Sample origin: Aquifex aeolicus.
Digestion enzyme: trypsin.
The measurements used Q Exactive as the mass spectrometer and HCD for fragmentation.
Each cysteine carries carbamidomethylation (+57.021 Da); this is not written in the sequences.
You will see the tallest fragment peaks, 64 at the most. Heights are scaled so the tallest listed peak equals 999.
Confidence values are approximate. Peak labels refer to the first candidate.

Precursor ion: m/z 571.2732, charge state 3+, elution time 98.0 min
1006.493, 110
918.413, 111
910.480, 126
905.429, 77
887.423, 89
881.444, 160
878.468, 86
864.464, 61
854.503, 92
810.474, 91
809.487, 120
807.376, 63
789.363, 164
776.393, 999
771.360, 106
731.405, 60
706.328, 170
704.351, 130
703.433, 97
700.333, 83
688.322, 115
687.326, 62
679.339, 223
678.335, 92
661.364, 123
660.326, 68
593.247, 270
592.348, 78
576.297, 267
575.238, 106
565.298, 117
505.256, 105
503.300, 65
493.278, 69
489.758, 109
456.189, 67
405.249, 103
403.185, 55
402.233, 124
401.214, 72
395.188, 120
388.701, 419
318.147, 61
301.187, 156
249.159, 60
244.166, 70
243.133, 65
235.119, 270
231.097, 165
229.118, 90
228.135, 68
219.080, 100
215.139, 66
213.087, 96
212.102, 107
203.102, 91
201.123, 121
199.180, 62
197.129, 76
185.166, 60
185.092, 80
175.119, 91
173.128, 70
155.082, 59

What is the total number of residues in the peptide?
15 residues.

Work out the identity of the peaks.
y2+	244.166
y3+	301.187
y4+	402.233
y5+	565.298
y6+	679.339
y7+	776.393
y7++	388.701
y8+	905.429
y9+	1006.493
b2+	235.119
b5+	593.247
b6+	706.328
b7+	807.376
y8-H2O+	887.423
b3-H2O+	403.185
b5-H2O+	575.238
b6-H2O+	688.322
b7-H2O+	789.363
b7-H2O++	395.188
b8-H2O+	918.413
a6+	678.335
internal-GP	155.082
internal-IT-H2O	197.129
internal-TE-CO	203.102
internal-PN	212.102
internal-TE-H2O	213.087
internal-IT	215.139
internal-TE	231.097
internal-PWDG	456.189

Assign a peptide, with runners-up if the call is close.
HPWDGITEPNYTGPK 99%

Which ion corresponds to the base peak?
m/z 776.393, ion y7+, the last 7 residues (PNYTGPK), charge 1+.

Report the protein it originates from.
Hydrogenase large subunit (mbhL1, O66895), residues 385 to 399.